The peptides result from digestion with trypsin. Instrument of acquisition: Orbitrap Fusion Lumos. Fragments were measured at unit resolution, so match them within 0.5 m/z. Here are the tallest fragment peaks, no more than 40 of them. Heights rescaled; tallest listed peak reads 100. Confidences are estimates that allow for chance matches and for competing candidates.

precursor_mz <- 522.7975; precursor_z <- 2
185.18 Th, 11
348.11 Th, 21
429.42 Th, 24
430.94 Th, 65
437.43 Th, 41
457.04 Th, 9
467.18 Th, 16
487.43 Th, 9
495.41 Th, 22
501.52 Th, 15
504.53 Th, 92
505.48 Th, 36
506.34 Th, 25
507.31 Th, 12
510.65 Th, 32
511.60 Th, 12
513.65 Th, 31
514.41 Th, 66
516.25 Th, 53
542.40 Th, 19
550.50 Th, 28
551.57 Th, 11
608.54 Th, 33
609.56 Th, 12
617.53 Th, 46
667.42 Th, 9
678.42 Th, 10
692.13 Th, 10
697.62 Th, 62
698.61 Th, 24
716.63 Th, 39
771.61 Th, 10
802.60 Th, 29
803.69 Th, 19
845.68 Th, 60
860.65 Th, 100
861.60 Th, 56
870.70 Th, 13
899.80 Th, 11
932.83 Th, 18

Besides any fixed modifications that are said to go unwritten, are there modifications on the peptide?
No, none.

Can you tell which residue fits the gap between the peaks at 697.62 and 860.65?
They sit 163.03 apart, and that matches tyrosine (Y) (residue mass 163.06).

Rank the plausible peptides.
ALYFLYVR
Reliability: confident

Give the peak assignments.
y3 +YVR = 437.43; y4 +L = 550.50; y5 +F = 697.62; y6 +Y = 860.65; y6(2+) = 430.94; y7(2+) +L = 487.43; b2 +AL = 185.18; b4 +YF = 495.41; b5 +L = 608.54; b6 +Y = 771.61; b7 +V = 870.70; precursor-18(2+) = 513.65; y4+i = 551.57; b5+i = 609.56; y5+i = 698.61; y6+i = 861.60

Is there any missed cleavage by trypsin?
Missed sites: 0.

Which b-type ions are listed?
b2, b4, b5, b6 and b7.

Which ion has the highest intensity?
For m/z 860.65, the assignment is y6: the last 6 residues (YFLYVR), charge 1+.